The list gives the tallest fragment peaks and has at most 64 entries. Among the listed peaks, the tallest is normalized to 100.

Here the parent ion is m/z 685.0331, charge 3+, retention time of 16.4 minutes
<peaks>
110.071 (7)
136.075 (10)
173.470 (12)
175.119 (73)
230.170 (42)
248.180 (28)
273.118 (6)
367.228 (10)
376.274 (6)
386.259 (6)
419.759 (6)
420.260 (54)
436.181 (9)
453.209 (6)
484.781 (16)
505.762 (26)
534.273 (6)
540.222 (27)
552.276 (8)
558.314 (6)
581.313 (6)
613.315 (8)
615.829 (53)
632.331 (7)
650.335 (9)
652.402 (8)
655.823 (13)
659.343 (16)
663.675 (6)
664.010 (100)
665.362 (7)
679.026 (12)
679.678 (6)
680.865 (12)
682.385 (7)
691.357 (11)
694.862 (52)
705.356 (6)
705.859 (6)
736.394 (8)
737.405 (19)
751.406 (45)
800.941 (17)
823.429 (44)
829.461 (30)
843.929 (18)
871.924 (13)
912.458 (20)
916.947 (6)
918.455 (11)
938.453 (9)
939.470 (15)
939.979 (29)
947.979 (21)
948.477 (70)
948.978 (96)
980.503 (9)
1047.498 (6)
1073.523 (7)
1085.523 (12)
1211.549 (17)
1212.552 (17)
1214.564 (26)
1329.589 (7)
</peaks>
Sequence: (tmt)-HK(tmt)DEFDSAIVYDR (0.90)
PTMs: a TMT 6/10/11-plex tag on the N-terminus and a TMT 6/10/11-plex tag on K2
Elemental formula: C86[13C]8H143N21[15N]2O28
Monoisotopic mass: 2052.0682 Da
Mass error: +4.5 ppm
Explained intensity: 48%
Backbone bonds with an ion: 11 of 12
Source protein: Ribonucleoside-diphosphate reductase (CTHT_0007080, G0RYL1)
Residues: 127-139
Protein's organism: Chaetomium thermophilum
Measured neutral mass: 2052.077 Da
Interpreted peaks:
* 110.071 = immonium H
* 136.075 = immonium Y
* 175.119 = y1
* 230.170 = intact tag
* 273.118 = y2-NH3
* 367.228 = b1
* 420.260 = b3^2
* 436.181 = y3-NH3
* 453.209 = y3
* 484.781 = b4^2
* 552.276 = y4
* 558.314 = b5^2
* 615.829 = b6^2
* 650.335 = b7-H2O^2
* 659.343 = b7^2
* 665.362 = y5
* 679.026 = prec-H2O^3
* 694.862 = b8^2
* 736.394 = y6
* 751.406 = b9^2
* 800.941 = b10^2
* 823.429 = y7
* 843.929 = y12^2
* 938.453 = y8
* 939.979 = b12^2
* 1085.523 = y9
* 1214.564 = y10
* 1329.589 = y11

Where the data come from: The sample material stems from Thermochaetoides thermophila. Experimental condition: strain: CGMCC 3.17990; material: mycelium; medium: CCM medium; time: 3 days growth; temperature: 30, 50 and 55 °C mixed in one TMT set; fraction: 9. Protein cleavage by trypsin. Mass spectrometer Q Exactive Plus, fragmentation HCD.